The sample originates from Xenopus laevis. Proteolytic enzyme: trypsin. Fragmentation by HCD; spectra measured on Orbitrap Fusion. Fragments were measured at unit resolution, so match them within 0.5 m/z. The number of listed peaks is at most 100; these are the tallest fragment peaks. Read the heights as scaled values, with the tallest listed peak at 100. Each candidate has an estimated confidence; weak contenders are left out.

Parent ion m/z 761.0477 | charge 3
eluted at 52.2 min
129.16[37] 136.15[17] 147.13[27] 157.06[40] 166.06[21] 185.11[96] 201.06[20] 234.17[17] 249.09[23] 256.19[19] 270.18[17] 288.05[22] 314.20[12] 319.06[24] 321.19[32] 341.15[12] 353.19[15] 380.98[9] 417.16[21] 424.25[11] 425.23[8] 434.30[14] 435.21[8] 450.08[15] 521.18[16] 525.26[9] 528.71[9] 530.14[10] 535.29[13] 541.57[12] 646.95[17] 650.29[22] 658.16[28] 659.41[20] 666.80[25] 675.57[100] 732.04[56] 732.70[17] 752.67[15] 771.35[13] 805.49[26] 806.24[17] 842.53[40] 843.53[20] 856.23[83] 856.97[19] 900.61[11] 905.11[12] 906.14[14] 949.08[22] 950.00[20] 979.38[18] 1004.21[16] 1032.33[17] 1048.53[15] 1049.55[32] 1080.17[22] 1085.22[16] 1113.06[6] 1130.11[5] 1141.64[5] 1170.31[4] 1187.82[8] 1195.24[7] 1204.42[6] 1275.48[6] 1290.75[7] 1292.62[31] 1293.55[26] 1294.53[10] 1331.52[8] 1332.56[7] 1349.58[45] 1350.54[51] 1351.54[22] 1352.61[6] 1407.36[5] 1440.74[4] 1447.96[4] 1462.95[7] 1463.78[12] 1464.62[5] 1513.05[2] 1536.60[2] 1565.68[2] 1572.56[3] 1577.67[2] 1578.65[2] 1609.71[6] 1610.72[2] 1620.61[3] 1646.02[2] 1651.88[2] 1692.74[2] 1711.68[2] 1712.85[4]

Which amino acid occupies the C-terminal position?
Lysine [K].

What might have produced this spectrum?
LAAESVTFIGPDTHAIHAMGDK
Confidence: 99%
Competing matches: none

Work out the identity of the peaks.
y(1) 147.13
y(3) 319.06
y(4) 450.08
y(5) 521.18
y(6) 658.16
y(7) 771.35
y(8) 842.53
y(9) 979.38
y(12) 1292.62
y(12)++ 646.95
y(13) 1349.58
y(13)++ 675.57
y(14)++ 732.04
y(15) 1609.71
y(15)++ 805.49
y(16)++ 856.23
y(18)++ 949.08
b(2) 185.11
b(3) 256.19
y(1)-H2O 129.16
y(12)-NH3 1275.48
y(16)-H2O 1692.74
a(2) 157.06
y(8) 13C 843.53
y(12) 13C 1293.55
y(15) 13C 1610.72